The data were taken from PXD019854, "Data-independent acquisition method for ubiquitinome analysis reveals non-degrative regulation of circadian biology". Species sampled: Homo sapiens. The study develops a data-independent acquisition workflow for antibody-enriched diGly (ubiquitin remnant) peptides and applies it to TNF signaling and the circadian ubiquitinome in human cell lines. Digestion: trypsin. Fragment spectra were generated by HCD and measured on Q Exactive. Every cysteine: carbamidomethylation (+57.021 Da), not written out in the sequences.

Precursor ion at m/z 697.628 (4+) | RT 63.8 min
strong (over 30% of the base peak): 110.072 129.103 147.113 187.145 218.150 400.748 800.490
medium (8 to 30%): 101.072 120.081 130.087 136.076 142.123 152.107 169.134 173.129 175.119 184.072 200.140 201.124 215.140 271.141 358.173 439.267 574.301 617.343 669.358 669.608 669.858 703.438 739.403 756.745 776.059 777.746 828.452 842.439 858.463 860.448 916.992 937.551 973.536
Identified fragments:
147.113,y1 +K
218.150,y2 +A
703.438,y7
800.490,y8 +P
400.748,y8^2
937.551,y9 +H
860.448,y15^2
916.992,y16^2 +L
973.536,y17^2 +L
739.403,y20^3 +GNV
777.746,y21^3 +D
858.463,y22^3 +K[GG]
669.358,y23^4 +T
215.140,b2 +LT
842.439,b7
129.103,y1-18
130.087,y1-17
200.140,y2-18
201.124,y2-17
828.452,y15-64^2
439.267,b3-18
187.145,a2
271.141,internal GNV
358.173,internal K[GG]D
101.072,imm. Q
110.072,imm. H
669.608,y23^4 iso1
669.858,y23^4 iso2
Best candidate: LTK[GG]DGNVLLHEM[Oxidation]QIQHPTASLIAK
Posterior probability: 90%
Other contenders: none in contention
Calculated monoisotopic mass: 2786.4749 Da; Explained intensity: 82%; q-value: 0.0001; Observed mass: 2786.483 Da; Order taken from the database: G5-V7, H10-Q15, T18-I22